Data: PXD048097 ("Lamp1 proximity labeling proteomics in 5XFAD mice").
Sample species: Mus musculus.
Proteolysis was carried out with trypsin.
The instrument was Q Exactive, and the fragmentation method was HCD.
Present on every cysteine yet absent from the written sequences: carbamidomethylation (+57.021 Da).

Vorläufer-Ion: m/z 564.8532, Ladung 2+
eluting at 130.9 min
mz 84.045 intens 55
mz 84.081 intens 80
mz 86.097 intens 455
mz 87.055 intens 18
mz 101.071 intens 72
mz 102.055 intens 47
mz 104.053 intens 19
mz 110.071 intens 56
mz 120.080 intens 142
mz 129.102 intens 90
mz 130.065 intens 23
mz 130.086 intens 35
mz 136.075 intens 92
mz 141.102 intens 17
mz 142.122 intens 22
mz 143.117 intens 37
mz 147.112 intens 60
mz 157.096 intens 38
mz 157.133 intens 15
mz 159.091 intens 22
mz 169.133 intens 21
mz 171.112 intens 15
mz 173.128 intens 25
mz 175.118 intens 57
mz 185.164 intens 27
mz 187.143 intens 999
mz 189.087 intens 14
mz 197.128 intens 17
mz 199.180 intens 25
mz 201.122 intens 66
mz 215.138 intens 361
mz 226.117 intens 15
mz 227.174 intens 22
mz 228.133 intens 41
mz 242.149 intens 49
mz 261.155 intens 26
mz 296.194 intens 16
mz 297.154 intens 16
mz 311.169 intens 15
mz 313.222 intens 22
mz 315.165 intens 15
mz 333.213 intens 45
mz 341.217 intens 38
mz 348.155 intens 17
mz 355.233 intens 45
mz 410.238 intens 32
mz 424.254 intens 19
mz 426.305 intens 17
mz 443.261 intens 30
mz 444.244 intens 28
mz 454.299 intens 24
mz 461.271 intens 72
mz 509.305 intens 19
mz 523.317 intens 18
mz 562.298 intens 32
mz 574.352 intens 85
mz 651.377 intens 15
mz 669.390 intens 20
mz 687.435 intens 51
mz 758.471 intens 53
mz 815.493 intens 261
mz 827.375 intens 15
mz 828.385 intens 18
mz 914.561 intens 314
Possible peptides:
* TIVGALIQSVK | 0.99
Elemental formula: C51H93N13O15
Calculated mass: 1127.6914 Da
Precursor mass error: +0.4 ppm
Intensity explained: 77%
Residues the ladder does not order: T1-I2, S9-V10
Annotated peaks: 147.112 y1 | 333.213 y3 | 461.271 y4 | 574.352 y5 | 687.435 y6 | 758.471 y7 | 815.493 y8 | 914.561 y9 | 215.138 b2 | 129.102 y1-H2O | 130.086 y1-NH3 | 443.261 y4-H2O | 444.244 y4-NH3 | 197.128 b2-H2O | 296.194 b3-H2O | 424.254 b5-H2O | 187.143 a2 | 157.096 int VG | 199.180 int LI-CO | 227.174 int LI | 228.133 int VGA | 242.149 int IQ | 297.154 int QSV-H2O | 315.165 int QSV | 341.217 int IVGA | 355.233 int LIQ | 84.045 Imm-Q-NH3 | 84.081 Imm-K-NH3 | 86.097 Imm-L/I | 101.071 Imm-Q